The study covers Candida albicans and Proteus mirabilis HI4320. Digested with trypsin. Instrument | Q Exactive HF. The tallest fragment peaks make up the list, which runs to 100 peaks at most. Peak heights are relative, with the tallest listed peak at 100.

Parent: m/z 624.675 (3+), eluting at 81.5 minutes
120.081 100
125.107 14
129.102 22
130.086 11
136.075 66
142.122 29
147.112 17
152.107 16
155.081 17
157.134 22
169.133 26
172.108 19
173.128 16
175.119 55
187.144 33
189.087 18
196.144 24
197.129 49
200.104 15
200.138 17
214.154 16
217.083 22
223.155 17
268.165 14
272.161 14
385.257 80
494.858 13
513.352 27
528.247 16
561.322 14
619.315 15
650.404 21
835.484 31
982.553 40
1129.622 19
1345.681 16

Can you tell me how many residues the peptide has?
Length: 16 residues.

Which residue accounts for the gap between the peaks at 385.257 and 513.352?
Peak-to-peak difference 128.095; matches lysine (K), residue mass 128.095.

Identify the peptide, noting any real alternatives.
  LTQALSEFFGQHKPIR (confidence 0.99)

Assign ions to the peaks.
F immonium = 120.081 | int(QA-CO) = 172.108 | y1 = 175.119 | a2 = 187.144 | int(SE-CO) = 189.087 | b2-H2O = 197.129 | int(QA) = 200.104 | int(SE) = 217.083 | int(ALS) = 272.161 | y3 = 385.257 | y4 = 513.352 | y5 = 650.404 | y7 = 835.484 | y8 = 982.553 | y9 = 1129.622 | y11 = 1345.681

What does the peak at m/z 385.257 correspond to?
The ion observed at m/z 385.257 is y3. It represents the last 3 residues (PIR), charge 1+.

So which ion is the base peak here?
The identity of the m/z 120.081 peak is F immonium: the immonium ion of phenylalanine.

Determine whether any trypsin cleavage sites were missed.
No, none.